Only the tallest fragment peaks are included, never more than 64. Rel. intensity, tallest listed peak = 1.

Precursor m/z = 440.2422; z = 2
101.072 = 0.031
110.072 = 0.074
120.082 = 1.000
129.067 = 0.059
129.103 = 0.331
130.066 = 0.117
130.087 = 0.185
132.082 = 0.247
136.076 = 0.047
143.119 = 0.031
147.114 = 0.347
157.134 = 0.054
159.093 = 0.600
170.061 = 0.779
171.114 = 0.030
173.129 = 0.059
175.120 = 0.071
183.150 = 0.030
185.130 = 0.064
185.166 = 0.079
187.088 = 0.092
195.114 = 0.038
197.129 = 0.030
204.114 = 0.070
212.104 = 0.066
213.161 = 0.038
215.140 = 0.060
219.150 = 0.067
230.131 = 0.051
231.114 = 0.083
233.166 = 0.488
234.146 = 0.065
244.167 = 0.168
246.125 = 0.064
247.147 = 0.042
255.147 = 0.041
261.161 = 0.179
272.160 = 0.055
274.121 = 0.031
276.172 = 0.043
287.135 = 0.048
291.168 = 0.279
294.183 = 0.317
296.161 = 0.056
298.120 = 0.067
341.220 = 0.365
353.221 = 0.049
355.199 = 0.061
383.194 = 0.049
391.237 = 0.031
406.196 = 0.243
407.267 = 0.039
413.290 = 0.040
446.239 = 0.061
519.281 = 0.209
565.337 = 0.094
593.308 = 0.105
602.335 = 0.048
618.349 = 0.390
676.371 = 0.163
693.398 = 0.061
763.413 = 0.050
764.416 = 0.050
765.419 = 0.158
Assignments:
m/z 147.11: y1
m/z 294.18: y2
m/z 407.27: y3
m/z 565.34: y5
m/z 693.40: y6
m/z 129.10: y1-H2O
m/z 130.09: y1-NH3
m/z 276.17: y2-H2O
m/z 676.37: y6-NH3
m/z 298.12: b2-NH3
m/z 272.16: int SAI
m/z 287.14: int QSA
m/z 101.07: imm. Q
m/z 120.08: imm. F
m/z 159.09: imm. W
Possible identities:
- WQSAIFK (confidence 99%)
Mods: none
Monoisotopic mass: 878.4650 Da
Precursor error: +5.5 ppm
Share of listed intensity explained: 37%
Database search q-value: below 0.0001
From protein: 1-phosphatidylinositol 4-kinase (STT4, A0A1D8PTE0)
Species: Candida albicans
Observed mass: 878.470 Da
Looks chimeric with: LFVIDGSK (2+, m/z 439.76): y2 234.15, b2 261.16, y3 291.17, y4 406.20, y5 519.28, y6 618.35, y7 765.42

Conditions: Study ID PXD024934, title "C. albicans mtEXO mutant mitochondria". The sample under study is from Candida albicans. Isolated mitochondria; filter-aided sample preparation with trypsin digestion on 30 kDa spin filters; LC-MS/MS on an LTQ Orbitrap Elite. Peptides were produced with trypsin as the protease. These are HCD spectra acquired on LTQ Orbitrap Elite.